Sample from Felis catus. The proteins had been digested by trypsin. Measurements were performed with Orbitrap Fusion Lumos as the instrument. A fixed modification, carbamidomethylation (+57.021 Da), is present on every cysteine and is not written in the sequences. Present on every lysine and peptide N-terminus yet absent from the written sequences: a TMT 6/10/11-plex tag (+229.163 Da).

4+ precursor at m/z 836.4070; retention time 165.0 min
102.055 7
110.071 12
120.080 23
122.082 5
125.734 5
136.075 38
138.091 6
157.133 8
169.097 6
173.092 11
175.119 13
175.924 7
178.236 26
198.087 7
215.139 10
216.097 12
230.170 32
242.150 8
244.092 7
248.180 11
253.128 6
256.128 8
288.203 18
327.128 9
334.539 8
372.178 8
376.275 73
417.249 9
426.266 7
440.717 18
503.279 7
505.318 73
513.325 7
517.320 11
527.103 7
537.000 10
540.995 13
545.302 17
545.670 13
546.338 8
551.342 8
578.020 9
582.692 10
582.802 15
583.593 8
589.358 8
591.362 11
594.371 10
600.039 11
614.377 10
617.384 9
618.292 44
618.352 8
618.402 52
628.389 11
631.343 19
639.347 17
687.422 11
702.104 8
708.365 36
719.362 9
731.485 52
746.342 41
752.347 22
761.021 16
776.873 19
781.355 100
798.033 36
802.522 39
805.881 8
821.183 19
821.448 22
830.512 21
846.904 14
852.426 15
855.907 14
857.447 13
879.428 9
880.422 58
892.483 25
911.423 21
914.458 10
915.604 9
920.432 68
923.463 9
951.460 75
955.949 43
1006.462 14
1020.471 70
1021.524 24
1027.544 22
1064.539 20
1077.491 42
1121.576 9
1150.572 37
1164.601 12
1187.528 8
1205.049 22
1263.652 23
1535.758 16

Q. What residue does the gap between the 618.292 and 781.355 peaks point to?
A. Spacing 163.063 -> tyrosine (Y), residue mass 163.063.

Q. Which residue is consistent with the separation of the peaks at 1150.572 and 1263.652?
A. gap=113.080; residue=leucine or isoleucine (L/I); residue mass=113.084

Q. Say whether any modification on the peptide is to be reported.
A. Modifications to report: none.

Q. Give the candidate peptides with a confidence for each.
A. TGDDYVAIGADEEELGSQIEEAIYQEIR
How sure: 0.99
Alternative assignments: nothing close

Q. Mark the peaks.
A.
b5	781.355
b7	951.460
b6	880.422
b4	618.292
imm(Y)	136.075
y9	1150.572
y5	708.365
whole tag	230.170
y7	892.483
y8	1021.524
y10	1263.652
y6	821.448
b8	1064.539
y2	288.203
y4	545.302
y13	1535.758
a6	852.426
y1	175.119
a7	923.463
y3	417.249
int. EEL	372.178
int. AIG	242.150
int. GAD	244.092
imm(E)	102.055

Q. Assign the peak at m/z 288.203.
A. The m/z 288.203 peak is y2, meaning the last 2 residues (IR), charge 1+.

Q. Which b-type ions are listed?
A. b4, b5, b6, b7 and b8.

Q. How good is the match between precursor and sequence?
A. The error is 0.0 ppm relative to the theoretical m/z of 836.4070.